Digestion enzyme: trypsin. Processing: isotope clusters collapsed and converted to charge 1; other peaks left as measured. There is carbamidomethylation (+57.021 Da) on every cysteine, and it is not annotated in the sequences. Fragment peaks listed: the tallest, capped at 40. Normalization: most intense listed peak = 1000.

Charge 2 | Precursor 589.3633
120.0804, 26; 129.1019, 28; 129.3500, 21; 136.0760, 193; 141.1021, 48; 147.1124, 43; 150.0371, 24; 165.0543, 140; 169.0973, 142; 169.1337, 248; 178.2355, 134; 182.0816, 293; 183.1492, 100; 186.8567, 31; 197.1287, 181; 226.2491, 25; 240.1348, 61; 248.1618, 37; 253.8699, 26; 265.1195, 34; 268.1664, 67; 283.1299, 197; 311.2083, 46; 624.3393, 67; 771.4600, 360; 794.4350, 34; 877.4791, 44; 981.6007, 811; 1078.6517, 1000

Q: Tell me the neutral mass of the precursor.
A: 1176.712 Da, where the mass equals 2 times (m/z − 1.00728).

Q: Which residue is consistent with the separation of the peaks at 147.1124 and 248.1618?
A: Delta = 101.0494; match: threonine (T) (residue mass 101.0477).

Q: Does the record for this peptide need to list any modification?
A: No.

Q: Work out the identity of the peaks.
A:
m/z 129.10: y1-H2O
m/z 147.11: y1
m/z 169.13: a2
m/z 197.13: b2
m/z 248.16: y2
m/z 771.46: y7
m/z 981.60: y9
m/z 1078.65: y10

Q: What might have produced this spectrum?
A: VPPLPDVVLTK (0.99)

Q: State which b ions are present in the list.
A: b2.

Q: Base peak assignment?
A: Ion: y10. m/z: 1078.6517. Corresponds to the last 10 residues (PPLPDVVLTK), charge 1+.